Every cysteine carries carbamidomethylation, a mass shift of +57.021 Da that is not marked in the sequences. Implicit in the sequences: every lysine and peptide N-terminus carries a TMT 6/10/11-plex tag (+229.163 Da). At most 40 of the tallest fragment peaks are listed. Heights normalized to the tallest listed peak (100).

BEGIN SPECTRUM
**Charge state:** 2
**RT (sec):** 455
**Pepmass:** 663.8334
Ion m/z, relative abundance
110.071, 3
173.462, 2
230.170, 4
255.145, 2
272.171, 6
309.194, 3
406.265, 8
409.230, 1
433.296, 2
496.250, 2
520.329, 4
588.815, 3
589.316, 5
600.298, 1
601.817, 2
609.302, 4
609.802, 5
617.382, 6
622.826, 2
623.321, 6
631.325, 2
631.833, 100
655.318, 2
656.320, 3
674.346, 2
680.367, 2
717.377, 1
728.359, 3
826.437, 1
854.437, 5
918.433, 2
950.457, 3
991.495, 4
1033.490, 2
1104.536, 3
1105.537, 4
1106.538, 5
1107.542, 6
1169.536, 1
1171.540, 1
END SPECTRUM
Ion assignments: y2 +PR (272.17); y3 +H (409.23); y5 +QH (674.35); y7 +FE (950.46); b5 (918.43); y2-NH3 (255.15); b3-CH4SO (589.32); b4-CH4SO (717.38); b5-CH4SO (854.44); b6-CH4SO (991.50); precursor-CH4SO^2 (631.83); precursor-NH3^2 (655.32); Imm-H (110.07); whole tag (230.17)
First choice: M(+15.99)FEQHHPR
Confidence in the match: strong
Elemental formula: C55[13C]4H88N17[15N]O15S
Theoretical neutral mass: 1325.6502 Da
Precursor error: +1.6 ppm
Cleavages seen: 4 of 7
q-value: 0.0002
Protein match: Testis-expressed protein 53 (TEX53, A0A1B0GU33)
Position in protein: 27-34
Organism: Homo sapiens
Precursor neutral mass: 1325.652 Da
Stretches of unproven order: F2-E3, Q4-H5, P7-R8

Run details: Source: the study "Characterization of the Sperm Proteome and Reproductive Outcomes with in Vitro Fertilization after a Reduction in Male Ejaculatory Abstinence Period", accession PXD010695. Source organism: Homo sapiens. Conditions of this sample: material: sperm from semen; clinical group: normal. Proteins were digested with trypsin. The mass spectrometer used was Orbitrap Fusion, with HCD as the fragmentation method.